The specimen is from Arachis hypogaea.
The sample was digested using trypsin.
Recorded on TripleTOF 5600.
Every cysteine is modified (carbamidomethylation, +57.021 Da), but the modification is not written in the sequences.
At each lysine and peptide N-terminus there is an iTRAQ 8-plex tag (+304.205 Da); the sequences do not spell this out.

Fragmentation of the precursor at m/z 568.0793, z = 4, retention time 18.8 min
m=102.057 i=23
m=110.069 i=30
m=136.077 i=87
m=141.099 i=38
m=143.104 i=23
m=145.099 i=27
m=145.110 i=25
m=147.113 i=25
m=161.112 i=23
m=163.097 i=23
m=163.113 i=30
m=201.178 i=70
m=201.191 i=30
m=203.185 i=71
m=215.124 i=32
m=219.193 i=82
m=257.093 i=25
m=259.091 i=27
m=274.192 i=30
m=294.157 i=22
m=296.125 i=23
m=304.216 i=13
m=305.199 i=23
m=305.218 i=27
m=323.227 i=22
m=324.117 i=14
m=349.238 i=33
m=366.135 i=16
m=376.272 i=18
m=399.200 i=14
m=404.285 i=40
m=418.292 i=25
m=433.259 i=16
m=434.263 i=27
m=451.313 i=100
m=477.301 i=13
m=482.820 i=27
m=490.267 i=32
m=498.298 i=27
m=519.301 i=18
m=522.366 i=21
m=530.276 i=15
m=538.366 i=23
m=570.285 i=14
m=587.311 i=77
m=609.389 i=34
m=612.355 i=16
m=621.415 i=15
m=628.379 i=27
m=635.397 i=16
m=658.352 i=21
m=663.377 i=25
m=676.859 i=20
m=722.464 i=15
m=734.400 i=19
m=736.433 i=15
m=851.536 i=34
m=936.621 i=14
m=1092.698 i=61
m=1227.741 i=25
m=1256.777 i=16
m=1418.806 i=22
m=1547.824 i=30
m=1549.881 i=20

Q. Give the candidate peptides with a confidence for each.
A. KNLQYYEISAK - 99%

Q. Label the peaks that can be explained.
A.
immonium Y 136.08
y3²⁺ 305.20
y1 451.31
b3²⁺ 482.82
y3 609.39
b5²⁺ 628.38
y4 722.46
b2 851.54
a3 936.62
b4 1092.70
b6 1418.81

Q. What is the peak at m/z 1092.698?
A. m/z: 1092.698 | Ion: b4 | Description: the first 4 residues (KNLQ), charge 1+

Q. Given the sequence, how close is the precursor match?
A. Against the calculated m/z of 568.0884, the error is -16.1 ppm.

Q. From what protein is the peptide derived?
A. GTP-binding nuclear protein (Ahy_A08g040852, A0A445C0U3), residues 180 to 190; the same sequence is also encoded elsewhere (other genes: 4).

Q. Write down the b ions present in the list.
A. b2, b3, b4, b5 and b6.